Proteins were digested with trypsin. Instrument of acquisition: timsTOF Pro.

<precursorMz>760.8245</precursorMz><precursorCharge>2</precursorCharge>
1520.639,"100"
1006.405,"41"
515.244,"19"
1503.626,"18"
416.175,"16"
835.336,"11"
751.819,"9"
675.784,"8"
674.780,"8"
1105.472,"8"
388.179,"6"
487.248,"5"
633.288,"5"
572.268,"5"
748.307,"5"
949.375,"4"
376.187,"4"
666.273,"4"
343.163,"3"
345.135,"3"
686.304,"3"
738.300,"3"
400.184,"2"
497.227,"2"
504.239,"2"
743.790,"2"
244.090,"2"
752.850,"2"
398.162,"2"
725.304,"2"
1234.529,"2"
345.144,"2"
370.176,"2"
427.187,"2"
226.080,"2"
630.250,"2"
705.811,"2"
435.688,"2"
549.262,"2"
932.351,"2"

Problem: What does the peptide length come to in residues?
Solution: It has 14 residues.

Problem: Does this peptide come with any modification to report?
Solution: No modifications to list.

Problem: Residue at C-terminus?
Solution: K, lysine.

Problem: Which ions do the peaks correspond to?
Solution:
- 1520.639: prec
- 1006.405: y9
- 515.244: b5
- 416.175: b4
- 835.336: y7
- 751.819: prec-H2O 2+
- 674.780: y12 2+
- 1105.472: y10
- 388.179: a4
- 487.248: a5
- 633.288: y5
- 572.268: b6
- 748.307: y6
- 949.375: y8
- 666.273: y12-NH3 2+
- 343.163: int NEV
- 686.304: b7
- 400.184: int NEVG
- 497.227: b5-H2O
- 504.239: y4
- 244.090: int NE
- 398.162: b4-H2O
- 725.304: y13 2+
- 1234.529: y11
- 226.080: int NE-H2O
- 932.351: y8-NH3

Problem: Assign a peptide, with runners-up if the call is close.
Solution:
1) ATNEVGNSDEQDNK (99%)

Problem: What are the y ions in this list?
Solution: y4, y5, y6, y7, y8, y9, y10, y11, y12 and y13.

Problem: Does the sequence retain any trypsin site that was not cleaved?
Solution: Missed sites: 0.

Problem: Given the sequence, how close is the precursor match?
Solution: Computed m/z 760.8266, giving -2.8 ppm error.